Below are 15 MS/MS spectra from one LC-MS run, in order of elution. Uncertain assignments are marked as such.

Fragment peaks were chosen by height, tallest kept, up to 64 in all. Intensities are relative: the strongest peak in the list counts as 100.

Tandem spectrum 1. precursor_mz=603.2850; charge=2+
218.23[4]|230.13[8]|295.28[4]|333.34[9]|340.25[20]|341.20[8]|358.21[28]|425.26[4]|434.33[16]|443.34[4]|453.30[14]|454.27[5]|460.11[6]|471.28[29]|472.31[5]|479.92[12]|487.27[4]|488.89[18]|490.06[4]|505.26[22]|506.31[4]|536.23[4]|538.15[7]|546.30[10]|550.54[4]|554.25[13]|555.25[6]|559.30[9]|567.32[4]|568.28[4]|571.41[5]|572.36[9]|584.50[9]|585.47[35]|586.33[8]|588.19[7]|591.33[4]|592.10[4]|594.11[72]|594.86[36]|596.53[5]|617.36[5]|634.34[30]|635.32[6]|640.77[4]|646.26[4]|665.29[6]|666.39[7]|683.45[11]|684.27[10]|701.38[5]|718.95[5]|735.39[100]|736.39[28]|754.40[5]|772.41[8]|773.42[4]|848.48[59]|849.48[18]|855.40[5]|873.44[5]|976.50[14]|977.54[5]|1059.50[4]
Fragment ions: y2 (218.23); y3 (333.34); y4 (434.33); y5 (505.26); y6 (634.34); y7 (735.39); y8 (848.48); y9 (976.50); y9++ (488.89); b2 (230.13); b3 (358.21); b4 (471.28); b5 (572.36); b6 (701.38); b7 (772.41); b8 (873.44); b10 (1059.50); y5-H2O (487.27); y6-NH3 (617.36); y9-H2O++ (479.92); b3-H2O (340.25); b4-H2O (453.30); b5-H2O (554.25); b7-H2O (754.40); b8-H2O (855.40); a4 (443.34); parent-H2O++ (594.11); b4 isotope (472.31); y5 isotope (506.31); y6 isotope (635.32); y7 isotope (736.39); b7 isotope (773.42); y8 isotope (849.48); y9 isotope (977.54)
Call: [+57.0215]-DGQITEATDAK - 60%

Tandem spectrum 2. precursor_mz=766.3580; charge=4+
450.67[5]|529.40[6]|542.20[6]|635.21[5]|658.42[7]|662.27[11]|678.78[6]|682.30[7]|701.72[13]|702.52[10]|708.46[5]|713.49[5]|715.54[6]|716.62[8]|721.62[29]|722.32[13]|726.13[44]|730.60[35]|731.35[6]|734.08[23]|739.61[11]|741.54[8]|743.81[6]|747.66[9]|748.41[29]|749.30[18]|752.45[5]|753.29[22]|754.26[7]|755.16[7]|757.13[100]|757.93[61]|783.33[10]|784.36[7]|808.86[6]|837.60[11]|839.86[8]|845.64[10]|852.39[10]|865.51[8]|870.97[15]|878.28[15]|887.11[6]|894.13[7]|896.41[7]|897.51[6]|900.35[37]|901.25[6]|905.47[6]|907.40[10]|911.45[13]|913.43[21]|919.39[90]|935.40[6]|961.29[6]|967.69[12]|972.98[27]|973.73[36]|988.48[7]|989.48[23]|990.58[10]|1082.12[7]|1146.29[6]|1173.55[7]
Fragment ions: y5 (529.40); y6 (658.42); y13++ (716.62); y15++ (808.86); y23+++ (837.60); y26+++ (919.39); b21++ (1082.12); b24+++ (845.64); b28+++ (972.98); y8 or y25+++ (900.35); y27+++ or y18++ (973.73)
Call: GSYGSTSQGQYKN[+0.9840]SKGADSEEQNEVVAIK - 65%; alternatively GSYGSTSQ[+0.9840]GQYKNSKGADSEEQNEVVAIK - 10%; alternatively GSYGSTSQGQ[+0.9840]YKNSKGADSEEQNEVVAIK - 5%

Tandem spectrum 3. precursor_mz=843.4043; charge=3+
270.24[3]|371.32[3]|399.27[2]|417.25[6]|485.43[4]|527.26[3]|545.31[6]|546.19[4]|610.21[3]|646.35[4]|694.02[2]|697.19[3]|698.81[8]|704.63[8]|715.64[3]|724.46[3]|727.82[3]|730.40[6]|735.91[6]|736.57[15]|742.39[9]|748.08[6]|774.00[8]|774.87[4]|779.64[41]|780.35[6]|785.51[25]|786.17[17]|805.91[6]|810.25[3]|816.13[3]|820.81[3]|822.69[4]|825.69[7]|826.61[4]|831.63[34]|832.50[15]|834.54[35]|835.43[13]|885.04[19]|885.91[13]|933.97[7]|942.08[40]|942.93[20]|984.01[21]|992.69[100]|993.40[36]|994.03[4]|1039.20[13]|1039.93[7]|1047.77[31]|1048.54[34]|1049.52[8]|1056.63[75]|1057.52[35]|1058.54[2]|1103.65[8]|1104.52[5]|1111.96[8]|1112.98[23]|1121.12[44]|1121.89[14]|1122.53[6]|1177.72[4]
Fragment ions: y4 (485.43); y11++ (727.82); y13++ (805.91); y14++ (834.54); y15++ (885.04); y16++ (942.08); y17++ (992.69); y18++ (1056.63); y19++ (1121.12); y20++ (1177.72); y20+++ (785.51); b4 (417.25); b5 (545.31); b6 (646.35); y19-H2O++ (1111.96); b3-H2O (270.24); b4-H2O (399.27); b5-H2O (527.26); b7-H2O (742.39)
Call: SSLEQTNTGGVYEIC[+71.0371]C[+57.0215]TEKPLK - 70%

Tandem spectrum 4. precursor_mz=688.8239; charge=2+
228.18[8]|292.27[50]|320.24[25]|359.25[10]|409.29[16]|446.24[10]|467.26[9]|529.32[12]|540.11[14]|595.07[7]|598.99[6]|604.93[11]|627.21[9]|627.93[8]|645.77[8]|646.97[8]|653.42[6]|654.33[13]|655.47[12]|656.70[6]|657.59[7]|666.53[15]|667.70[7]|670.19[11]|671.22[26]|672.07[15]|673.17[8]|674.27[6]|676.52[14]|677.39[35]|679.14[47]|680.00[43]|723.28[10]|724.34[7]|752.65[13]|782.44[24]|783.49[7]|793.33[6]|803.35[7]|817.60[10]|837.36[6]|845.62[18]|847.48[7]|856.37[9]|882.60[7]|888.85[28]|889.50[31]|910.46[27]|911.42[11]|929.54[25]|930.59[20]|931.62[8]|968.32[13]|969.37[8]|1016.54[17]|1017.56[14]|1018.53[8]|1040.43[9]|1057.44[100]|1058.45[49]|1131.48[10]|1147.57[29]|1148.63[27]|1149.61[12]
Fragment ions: y3 (409.29); y5 (654.33); y6 (782.44); y7 (910.46); y8 (1057.44); y8++ (529.32); b2 (320.24); b3 (467.26); b5 (723.28); b6 (837.36); b7 (968.32); b8 (1131.48); y2-H2O (228.18); a2 (292.27); y6 isotope (783.49); y7 isotope (911.42); b7 isotope (969.37); y8 isotope (1058.45)
Call: [+57.0215]-YVFQQNMYAR - 70%

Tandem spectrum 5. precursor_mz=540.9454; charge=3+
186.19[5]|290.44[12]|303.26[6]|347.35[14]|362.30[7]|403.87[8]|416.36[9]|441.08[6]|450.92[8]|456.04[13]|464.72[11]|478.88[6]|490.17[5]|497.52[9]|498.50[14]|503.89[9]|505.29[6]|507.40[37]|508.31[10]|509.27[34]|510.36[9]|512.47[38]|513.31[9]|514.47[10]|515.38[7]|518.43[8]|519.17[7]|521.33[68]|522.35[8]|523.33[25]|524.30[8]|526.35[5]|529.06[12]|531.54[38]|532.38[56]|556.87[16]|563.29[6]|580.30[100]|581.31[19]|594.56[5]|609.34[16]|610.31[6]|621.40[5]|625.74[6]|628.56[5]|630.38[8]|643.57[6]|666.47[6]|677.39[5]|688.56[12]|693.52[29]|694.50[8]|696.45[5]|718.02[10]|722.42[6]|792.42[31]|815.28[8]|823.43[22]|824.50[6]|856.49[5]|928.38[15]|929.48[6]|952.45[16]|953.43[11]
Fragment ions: y3 (362.30); y4 (509.27); y5 (580.30); y6 (693.52); y6++ (347.35); y7++ (403.87); y9++ (518.43); b2 (186.19); b8 (815.28); b9 (928.38); b9++ (464.72); b10++ (521.33); b11++ (556.87); b12++ (630.38); y5-NH3 (563.29); b10-H2O++ (512.47); y4 isotope (510.36); y5 isotope (581.31); y6 isotope (694.50); b9 isotope (929.48)
Call: GKLDGN[+0.9840]NDLIAFSQK - 50%; alternatively GKLDGNN[+0.9840]DLIAFSQK - 45%

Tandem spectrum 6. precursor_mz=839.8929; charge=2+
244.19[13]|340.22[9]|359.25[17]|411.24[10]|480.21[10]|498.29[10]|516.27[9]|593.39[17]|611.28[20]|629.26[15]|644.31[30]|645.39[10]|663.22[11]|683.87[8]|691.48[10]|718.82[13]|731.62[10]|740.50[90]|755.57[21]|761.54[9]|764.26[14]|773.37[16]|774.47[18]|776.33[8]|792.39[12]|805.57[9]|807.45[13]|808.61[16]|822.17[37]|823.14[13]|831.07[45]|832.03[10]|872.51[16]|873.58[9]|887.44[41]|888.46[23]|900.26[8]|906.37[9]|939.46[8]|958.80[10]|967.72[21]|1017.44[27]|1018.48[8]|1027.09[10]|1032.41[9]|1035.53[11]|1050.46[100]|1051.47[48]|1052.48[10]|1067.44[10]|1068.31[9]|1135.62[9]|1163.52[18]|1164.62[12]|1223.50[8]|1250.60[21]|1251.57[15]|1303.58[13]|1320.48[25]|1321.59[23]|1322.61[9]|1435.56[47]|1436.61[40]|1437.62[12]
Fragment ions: y2 (244.19); y3 (359.25); y6 (644.31); y7 (773.37); y8 (887.44); y9 (1050.46); y10 (1163.52); y11 (1250.60); y12 (1321.59); y13 (1436.61); y13++ (718.82); b5 (516.27); b6 (629.26); b7 (792.39); b8 (906.37); b9 (1035.53); b12 (1320.48); b13 (1435.56); y9-H2O (1032.41); b3-H2O (340.22); b4-H2O (411.24); b5-H2O (498.29); b6-H2O (611.28); b9-H2O (1017.44); b12-NH3 or y12-H2O (1303.58); parent-H2O++ (831.07); y6 isotope (645.39); y8 isotope (888.46); y9 isotope (1051.47); y10 isotope (1164.62); y11 isotope (1251.57); y12 isotope (1322.61); y13 isotope (1437.62)
Call: EIDASIYNEN[+0.9840]GIDPK - 95%
Matched intensity: 61%; Bond coverage: 10 of 14

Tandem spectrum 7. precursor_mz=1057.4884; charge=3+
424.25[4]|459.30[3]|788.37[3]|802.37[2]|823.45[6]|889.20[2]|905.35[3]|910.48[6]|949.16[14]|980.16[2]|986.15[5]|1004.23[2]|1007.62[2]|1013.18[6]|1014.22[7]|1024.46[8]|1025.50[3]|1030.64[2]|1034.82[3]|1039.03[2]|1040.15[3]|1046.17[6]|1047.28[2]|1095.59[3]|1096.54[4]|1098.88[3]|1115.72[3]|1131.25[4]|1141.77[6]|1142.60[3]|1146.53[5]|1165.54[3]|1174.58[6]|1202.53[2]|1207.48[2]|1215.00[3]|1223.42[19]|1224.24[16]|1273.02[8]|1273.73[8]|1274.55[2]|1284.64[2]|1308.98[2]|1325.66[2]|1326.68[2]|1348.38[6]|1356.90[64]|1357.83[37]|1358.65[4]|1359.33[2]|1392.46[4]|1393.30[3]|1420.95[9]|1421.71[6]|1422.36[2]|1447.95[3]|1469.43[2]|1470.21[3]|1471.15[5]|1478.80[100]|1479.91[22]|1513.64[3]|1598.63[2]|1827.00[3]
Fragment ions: y7 (823.45); y8 (910.48); y10 (1096.54); y12 (1325.66); y17++ (949.16); y25++ (1356.90); y27++ (1420.95); b22++ (1131.25); b23++ (1174.58); b24++ or y22++ (1223.42)
Call: SQNGAPAVYSAVKPSDSWTQAN[+0.9840]SPTGYEEK - 65%; alternatively SQNGAPAVYSAVKPSDSWTQ[+0.9840]ANSPTGYEEK - 20%; alternatively SQN[+0.9840]GAPAVYSAVKPSDSWTQANSPTGYEEK - 10%

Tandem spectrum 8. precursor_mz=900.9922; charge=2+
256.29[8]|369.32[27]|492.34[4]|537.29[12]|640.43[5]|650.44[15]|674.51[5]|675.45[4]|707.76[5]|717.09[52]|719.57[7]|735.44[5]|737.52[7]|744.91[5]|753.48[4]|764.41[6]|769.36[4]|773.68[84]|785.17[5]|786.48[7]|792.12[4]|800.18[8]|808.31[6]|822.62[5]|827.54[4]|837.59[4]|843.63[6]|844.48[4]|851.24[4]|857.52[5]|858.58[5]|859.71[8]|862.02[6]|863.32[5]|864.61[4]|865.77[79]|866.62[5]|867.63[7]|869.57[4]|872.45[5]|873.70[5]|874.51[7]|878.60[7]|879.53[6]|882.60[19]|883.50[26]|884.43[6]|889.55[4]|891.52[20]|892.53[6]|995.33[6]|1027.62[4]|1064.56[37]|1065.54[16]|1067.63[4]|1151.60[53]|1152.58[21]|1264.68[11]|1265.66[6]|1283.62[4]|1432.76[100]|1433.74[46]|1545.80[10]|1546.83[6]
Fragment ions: y7 (735.44); y10 (1064.56); y11 (1151.60); y12 (1264.68); y14 (1432.76); y14++ (717.09); y15 (1545.80); y15++ (773.68); b2 (256.29); b3 (369.32); b5 (537.29); b6 (650.44); b7 (737.52); b7-H2O (719.57); parent-H2O++ (891.52); y10 isotope (1065.54); y11 isotope (1152.58); y12 isotope (1265.66); y14 isotope (1433.74); y15 isotope (1546.83)
Call: [+57.0215]-VVLPALSPTMETGTISK - 75%

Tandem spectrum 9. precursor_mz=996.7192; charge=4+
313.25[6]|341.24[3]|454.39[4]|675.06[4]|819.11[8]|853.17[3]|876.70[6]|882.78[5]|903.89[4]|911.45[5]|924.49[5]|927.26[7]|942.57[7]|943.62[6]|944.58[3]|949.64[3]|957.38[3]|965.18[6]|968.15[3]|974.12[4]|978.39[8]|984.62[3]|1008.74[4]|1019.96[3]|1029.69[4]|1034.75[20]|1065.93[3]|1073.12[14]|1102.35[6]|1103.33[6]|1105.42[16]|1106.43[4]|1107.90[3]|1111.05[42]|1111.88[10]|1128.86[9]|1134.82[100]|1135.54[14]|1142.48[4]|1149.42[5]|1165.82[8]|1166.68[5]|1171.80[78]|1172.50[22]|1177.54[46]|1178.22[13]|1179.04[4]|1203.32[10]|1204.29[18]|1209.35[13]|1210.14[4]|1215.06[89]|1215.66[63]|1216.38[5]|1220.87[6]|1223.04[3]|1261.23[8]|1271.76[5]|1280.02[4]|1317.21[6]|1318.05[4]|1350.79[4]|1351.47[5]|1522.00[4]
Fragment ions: y9 (942.57); y12++ (675.06); y15++ (819.11); y22++ (1203.32); y24++ (1317.21); y28+++ (1034.75); y29+++ (1073.12); y30+++ (1111.05); y31+++ (1134.82); y32+++ (1177.54); y33+++ (1215.06); b4 (341.24); b5 (454.39); b13 (1350.79); b19++ (984.62); b20++ (1065.93); b22-NH3++ (1165.82); a4 (313.25); y10 or y30-NH3+++ (1105.42); y31-H2O+++ or y31-NH3+++ (1128.86)
Call: LGGILQANDGNC[+57.0215]HLDSNGMYTDSSNKDYPSLSQIAVK at M+1 - 85%
Matched intensity: 50%; Bond coverage: 13 of 36

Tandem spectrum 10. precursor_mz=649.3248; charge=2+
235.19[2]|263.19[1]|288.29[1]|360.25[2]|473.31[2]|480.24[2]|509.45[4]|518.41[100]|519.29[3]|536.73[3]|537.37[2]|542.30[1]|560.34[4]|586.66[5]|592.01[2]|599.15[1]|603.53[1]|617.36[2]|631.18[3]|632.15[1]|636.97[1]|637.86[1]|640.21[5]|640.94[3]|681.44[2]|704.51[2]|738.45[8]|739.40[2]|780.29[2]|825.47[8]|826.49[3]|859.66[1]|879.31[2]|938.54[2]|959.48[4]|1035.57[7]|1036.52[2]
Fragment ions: y4 (518.41); y5 (681.44); y6 (738.45); y7 (825.47); y8 (938.54); y9 (1035.57); y10++ (592.01); b2 (263.19); b3 (360.25); b4 (473.31); b5 (560.34); b6 (617.36); y9-H2O++ (509.45); b5-H2O (542.30); a2 (235.19); y4 isotope (519.29); y6 isotope (739.40); y7 isotope (826.49); y9 isotope (1036.52)
Call: DFPLSGYTE[+14.0157]VR - 65%; alternatively DFPLSGYTEVR[+14.0157] - 25%

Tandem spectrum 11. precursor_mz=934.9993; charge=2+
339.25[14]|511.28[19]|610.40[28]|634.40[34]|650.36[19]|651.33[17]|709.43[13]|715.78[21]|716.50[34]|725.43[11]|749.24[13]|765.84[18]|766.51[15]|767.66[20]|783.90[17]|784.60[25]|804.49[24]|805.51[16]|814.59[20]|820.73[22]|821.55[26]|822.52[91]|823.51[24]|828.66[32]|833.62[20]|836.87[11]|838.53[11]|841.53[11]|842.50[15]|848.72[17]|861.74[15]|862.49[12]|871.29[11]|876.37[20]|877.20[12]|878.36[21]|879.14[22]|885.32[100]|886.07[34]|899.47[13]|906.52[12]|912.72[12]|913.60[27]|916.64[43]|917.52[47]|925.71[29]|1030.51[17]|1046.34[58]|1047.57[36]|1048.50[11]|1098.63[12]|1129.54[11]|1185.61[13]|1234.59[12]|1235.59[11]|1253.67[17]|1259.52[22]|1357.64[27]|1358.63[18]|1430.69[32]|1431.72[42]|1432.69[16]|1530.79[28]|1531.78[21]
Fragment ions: y6 (610.40); y7 (725.43); y8 (822.52); y10 (1098.63); y11 (1185.61); y14 (1530.79); y14++ (765.84); b3 (339.25); b11 (1259.52); b14++ (783.90); b15++ (833.62); y8-H2O (804.49); b9-NH3 (1030.51); a8 (906.52); y8 isotope (823.51); y14 isotope (1531.78)
Call: IPQPFTSYIPN[+0.9840]GLHVGK - 98%
Matched intensity: 25%; Bond coverage: 8 of 16

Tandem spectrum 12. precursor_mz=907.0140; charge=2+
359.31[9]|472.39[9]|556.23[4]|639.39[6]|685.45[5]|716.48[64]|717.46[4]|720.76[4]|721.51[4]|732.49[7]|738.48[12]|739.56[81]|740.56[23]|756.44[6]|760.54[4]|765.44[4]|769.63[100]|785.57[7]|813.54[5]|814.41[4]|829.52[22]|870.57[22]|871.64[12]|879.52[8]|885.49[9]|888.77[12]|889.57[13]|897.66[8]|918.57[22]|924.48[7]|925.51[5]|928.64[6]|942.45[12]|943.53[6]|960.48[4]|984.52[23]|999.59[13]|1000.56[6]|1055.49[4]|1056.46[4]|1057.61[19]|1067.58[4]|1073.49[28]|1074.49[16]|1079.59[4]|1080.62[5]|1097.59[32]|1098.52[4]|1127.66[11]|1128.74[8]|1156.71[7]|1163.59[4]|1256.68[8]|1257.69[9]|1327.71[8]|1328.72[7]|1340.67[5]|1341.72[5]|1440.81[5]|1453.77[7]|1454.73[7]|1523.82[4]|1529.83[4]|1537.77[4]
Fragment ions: y4 (472.39); y6 (716.48); y7 (829.52); y8 (928.64); y9 (1057.61); y10 (1156.71); y11 (1257.69); y14 (1529.83); y14++ (765.44); b5 (556.23); b7 (756.44); b8 (885.49); b9 (984.52); b10 (1097.59); b12 (1341.72); b6-H2O (639.39); b7-H2O (738.48); b7-NH3 (739.56); b10-H2O (1079.59); b10-NH3 (1080.62); b14-H2O (1523.82); y6 isotope (717.46); b7-NH3 isotope (740.56); b10 isotope (1098.52)
Call: [+57.0215]-LLNTGTVEVIPFTVPR - 70%

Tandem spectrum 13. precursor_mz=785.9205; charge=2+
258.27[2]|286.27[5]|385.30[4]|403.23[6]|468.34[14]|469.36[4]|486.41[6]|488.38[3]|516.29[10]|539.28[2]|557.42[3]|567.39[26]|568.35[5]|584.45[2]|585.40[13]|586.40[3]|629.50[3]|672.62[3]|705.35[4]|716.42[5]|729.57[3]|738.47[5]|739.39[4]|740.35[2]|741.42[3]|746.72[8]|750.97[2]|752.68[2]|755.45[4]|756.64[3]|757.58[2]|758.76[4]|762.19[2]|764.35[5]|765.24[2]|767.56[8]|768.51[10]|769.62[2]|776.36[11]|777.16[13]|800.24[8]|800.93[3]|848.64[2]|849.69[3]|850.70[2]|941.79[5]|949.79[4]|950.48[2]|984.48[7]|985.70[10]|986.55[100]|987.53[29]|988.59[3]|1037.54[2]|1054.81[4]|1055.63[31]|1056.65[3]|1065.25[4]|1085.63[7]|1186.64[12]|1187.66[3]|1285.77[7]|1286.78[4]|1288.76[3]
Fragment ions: no ion series assigned
Call: not identified

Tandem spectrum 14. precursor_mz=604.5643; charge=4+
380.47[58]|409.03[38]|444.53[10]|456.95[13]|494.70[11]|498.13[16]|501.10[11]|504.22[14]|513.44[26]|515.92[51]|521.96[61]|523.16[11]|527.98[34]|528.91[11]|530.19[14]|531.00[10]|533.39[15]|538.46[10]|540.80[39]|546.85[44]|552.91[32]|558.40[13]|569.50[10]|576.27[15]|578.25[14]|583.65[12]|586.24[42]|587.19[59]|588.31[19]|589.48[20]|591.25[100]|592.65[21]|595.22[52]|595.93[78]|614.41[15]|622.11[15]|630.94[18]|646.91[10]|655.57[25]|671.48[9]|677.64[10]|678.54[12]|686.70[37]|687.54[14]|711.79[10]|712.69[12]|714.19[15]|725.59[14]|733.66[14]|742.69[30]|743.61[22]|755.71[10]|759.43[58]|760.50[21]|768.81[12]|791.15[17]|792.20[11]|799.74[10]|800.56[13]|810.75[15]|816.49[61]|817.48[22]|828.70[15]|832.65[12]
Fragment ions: y4 (533.39); y6 (759.43); y6++ (380.47); y7 (816.49); y13++ (686.70); b6 (614.41); b7 (671.48); b12++ (586.24); b14++ (678.54); b15++ (714.19); y6 isotope (760.50); y7 isotope (817.48)
Call: SQVDAIGASTLQAIATAGPEMQVR at M+1 - 98%
Matched intensity: 24%; Bond coverage: 9 of 23

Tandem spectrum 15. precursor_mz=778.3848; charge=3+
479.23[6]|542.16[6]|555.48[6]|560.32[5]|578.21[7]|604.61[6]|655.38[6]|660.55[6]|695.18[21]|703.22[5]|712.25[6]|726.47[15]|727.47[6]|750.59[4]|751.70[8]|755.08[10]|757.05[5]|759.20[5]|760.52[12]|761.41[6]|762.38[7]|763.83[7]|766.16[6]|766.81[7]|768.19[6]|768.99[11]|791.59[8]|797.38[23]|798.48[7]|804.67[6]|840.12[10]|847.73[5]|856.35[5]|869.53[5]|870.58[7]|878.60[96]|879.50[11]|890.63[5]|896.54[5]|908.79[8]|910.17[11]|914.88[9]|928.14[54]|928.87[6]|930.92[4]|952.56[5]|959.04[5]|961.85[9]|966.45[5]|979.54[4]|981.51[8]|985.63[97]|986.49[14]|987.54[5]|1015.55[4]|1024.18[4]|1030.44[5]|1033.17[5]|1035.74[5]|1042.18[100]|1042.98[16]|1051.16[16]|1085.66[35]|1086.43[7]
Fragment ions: y4 (542.16); y5 (655.38); y6 (726.47); y7 (797.38); y9 (981.51); y10++ (555.48); y14++ (791.59); y15++ (878.60); y16++ (928.14); y17++ (985.63); y18++ (1042.18); y18+++ (695.18); y19++ (1085.66); b4 (479.23); b5 (578.21); b13++ (768.99); b15++ (840.12); b17++ (961.85); y6 isotope (727.47); y7 isotope (798.48)
Call: YSLDVC[+71.0371]EDEVKALAALMTYK - 70%

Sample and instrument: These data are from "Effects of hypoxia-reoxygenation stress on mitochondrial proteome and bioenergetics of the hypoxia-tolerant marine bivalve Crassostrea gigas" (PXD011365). Sample from Magallana gigas. The sample: material: gill mitochondria; extract: phosphoprotein-enriched mitochondrial proteins. The digest was prepared with trypsin. Precursor fragmentation: CID. Fragment m/z values are accurate only to about 0.5.